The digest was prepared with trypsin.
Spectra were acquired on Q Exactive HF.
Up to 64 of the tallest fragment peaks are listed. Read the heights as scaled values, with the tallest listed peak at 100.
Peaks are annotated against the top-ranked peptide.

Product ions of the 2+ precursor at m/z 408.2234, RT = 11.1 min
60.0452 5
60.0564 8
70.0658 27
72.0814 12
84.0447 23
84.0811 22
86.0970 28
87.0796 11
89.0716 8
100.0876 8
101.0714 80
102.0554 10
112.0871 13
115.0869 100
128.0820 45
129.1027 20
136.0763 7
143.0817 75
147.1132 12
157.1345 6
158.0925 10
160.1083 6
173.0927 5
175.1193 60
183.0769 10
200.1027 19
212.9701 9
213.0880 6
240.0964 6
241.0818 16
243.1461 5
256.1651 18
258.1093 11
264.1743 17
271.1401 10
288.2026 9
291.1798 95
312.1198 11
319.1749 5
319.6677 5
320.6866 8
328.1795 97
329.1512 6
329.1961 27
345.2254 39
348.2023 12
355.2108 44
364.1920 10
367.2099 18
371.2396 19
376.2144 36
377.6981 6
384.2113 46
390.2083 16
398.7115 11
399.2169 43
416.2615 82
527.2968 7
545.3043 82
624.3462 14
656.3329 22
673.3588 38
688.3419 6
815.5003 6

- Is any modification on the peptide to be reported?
  No reportable modification.

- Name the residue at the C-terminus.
  The residue is arginine (R).

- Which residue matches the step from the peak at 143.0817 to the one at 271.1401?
  The gap comes to 128.0584. The residue that fits is glutamine (Q), residue mass 128.0586.

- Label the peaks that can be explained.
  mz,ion
175.1193,y1
288.2026,y2
345.2254,y3
416.2615,y4
545.3043,y5
673.3588,y6
143.0817,b2
271.1401,b3
158.0925,y1-NH3
527.2968,y5-H2O
656.3329,y6-NH3
328.1795,y6-H2O^2+
364.1920,y7-NH3^2+
115.0869,a2
243.1461,a3
399.2169,prec-H2O^2+
200.1027,int AQ
240.0964,int QE-H2O
258.1093,int QE
84.0447,imm(E-H2O)
86.0970,imm(L/I)
101.0714,imm(Q)
102.0554,imm(E)
112.0871,imm(R-NH3)

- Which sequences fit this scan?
  1. AAQEAGLR (prob. 99%)

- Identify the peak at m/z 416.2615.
  m/z 416.2615 is y4: the last 4 residues (AGLR), charge 1+.